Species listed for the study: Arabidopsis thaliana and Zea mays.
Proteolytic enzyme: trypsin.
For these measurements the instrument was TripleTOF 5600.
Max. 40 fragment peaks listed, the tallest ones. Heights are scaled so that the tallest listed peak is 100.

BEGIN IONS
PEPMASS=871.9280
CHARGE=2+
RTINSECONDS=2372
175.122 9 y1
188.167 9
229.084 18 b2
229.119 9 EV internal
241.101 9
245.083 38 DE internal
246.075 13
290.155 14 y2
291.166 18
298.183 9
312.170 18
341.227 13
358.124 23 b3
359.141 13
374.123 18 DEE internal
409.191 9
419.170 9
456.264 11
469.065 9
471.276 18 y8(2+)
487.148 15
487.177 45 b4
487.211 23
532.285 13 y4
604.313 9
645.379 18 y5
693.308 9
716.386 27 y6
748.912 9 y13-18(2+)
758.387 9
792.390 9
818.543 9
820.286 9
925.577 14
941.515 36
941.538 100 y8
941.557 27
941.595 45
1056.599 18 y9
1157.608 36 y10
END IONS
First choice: [Acetyl]-ADEEVTDPKALLEDR (prob. 0.99)
Elemental formula: C73H119N19O30
Precursor mass error: +2.5 ppm
Explained intensity: 54%
Bond coverage: 11 of 14
Residues whose order the peaks leave open: A1-D2, P8-K9, L12-E13